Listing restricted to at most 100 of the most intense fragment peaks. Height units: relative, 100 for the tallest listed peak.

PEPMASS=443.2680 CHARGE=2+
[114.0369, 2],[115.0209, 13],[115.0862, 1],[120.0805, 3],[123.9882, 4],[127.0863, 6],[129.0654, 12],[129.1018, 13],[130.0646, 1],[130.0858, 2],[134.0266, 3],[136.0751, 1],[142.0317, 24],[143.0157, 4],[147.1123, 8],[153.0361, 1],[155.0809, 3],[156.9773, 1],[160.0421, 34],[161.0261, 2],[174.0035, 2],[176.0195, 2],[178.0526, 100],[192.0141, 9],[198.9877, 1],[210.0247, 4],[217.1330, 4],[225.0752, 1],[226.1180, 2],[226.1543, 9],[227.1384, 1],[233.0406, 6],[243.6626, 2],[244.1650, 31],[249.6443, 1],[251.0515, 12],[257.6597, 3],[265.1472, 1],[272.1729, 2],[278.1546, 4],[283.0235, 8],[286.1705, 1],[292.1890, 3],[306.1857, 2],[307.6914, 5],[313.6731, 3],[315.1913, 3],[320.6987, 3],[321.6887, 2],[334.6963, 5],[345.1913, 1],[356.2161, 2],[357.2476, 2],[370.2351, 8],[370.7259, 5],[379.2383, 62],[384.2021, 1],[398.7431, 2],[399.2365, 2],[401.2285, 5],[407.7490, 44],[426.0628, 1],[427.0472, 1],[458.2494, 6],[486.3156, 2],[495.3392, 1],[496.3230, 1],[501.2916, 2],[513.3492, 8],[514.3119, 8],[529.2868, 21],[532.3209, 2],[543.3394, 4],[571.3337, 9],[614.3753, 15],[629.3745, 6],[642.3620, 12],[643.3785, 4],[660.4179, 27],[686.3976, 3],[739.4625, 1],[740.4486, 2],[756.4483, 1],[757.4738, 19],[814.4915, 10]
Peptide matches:
#1 GAPRFIPK 0.50
#2 GAPFRIPK 0.35
#3 anything else 0.15
The order of two neighbouring residues is in doubt.
Precursor neutral mass: 884.521 Da
Labelled peaks under the best match:
immonium F 120.0805
b2 129.0654
y1-H2O 129.1018
y1-NH3 130.0858
y1 147.1123
b3 226.1180
y2-H2O 226.1543
y2-NH3 227.1384
y2 244.1650
b5++ 265.1472
b6++ 321.6887
y3 357.2476
y6-NH3++ 370.7259
y6++ 379.2383
int PRF 401.2285
a5 501.2916
int PRFI 514.3119
b5 529.2868
y5 660.4179
y6-NH3 740.4486
y6 757.4738

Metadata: Experimental condition: organism: Brassica napus; material: rapeseed protein isolate; extract: alkaline extraction, acid precipitation, soluble at pH 7.2, ultrafiltration 3 kDa. Digested with trypsin. Mass spectrometer: Orbitrap Exploris 480. Fragmentation method: HCD.